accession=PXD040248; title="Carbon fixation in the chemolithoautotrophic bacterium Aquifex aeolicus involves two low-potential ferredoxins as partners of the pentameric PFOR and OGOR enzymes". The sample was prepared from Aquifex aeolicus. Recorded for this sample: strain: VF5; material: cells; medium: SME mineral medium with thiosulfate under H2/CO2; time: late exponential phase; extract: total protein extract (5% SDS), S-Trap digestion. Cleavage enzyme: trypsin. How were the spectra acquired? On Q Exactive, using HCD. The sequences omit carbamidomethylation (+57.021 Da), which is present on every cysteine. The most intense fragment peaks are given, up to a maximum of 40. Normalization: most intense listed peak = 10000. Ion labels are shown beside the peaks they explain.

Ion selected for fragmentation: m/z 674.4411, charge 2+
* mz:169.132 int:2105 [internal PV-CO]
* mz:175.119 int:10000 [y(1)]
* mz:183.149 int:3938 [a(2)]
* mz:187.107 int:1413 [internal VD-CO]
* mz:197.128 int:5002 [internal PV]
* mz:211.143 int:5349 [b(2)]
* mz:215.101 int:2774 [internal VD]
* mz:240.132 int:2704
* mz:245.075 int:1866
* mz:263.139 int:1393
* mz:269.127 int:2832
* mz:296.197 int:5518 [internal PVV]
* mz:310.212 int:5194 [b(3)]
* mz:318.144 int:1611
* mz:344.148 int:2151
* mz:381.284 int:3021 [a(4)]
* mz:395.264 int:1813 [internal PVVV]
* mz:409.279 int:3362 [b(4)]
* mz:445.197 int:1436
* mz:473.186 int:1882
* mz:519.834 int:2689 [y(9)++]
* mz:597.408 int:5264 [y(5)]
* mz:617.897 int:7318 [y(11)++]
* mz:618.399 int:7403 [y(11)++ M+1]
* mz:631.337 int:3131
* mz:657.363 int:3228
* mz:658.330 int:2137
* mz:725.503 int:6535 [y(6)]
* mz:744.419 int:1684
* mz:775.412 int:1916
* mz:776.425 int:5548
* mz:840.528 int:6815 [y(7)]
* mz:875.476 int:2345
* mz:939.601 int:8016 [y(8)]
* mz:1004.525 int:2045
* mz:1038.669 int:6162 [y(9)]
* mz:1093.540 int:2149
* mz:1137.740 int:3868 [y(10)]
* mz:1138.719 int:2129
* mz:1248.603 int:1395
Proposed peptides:
1) LPVVVDKPVLIR	0.99
Modified residues: none
Calculated monoisotopic mass: 1346.8650 Da
Error: +2.0 ppm
Share of listed intensity explained: 70%
Cleavages seen: 8 of 11
Organism: Aquifex aeolicus
Residues the ladder does not order: P8-I11